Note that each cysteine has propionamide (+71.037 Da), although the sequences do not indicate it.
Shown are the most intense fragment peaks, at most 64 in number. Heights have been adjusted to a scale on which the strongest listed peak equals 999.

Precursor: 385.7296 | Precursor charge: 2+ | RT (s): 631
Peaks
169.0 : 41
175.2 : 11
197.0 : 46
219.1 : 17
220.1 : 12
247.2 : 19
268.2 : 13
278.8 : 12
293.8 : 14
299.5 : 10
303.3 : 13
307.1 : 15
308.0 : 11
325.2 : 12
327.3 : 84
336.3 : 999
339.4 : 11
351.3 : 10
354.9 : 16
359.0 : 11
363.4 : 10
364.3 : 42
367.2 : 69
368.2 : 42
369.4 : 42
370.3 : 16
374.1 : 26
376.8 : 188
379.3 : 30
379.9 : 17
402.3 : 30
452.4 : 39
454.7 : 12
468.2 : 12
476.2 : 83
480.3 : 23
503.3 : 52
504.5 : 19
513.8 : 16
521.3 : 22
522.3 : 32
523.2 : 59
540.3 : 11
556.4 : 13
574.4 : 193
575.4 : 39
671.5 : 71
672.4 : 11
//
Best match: VPATVQR
Confidence in the match: 99%
Elemental formula: C33H59N11O10 | Calculated mass: 769.4446 Da | Precursor mass error: +0.0 ppm | Matched intensity: 67% | Bonds covered: 4 of 6 | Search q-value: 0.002 | Order taken from the database: V5-R7
Explained peaks: 197.0 is b2; 327.3 is y6-H2O^2; 336.3 is y6^2; 376.8 is p-H2O^2; 402.3 is y3; 503.3 is y4; 504.5 is y4 isotope; 574.4 is y5; 575.4 is y5 isotope; 671.5 is y6; 672.4 is y6 isotope

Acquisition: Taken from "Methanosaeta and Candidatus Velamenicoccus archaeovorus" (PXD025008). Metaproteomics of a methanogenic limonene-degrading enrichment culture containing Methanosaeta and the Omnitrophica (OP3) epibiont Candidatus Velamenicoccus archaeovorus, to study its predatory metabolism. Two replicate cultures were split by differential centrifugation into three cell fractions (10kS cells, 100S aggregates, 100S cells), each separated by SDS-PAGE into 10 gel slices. Sample details: run type: fraction series; organism: Methanosaeta and Candidatus Velamenicoccus archaeovorus (enrichment culture); material: cells; medium: methanogenic medium with limonene as carbon source; extract: 10 000 S pellet (10kS cells); fraction: gel slice 02. Proteolysis: trypsin. Acquisition details: instrument LTQ Orbitrap Velos, fragmentation CID. Low-resolution MS/MS; allow 0.5 m/z on fragment masses.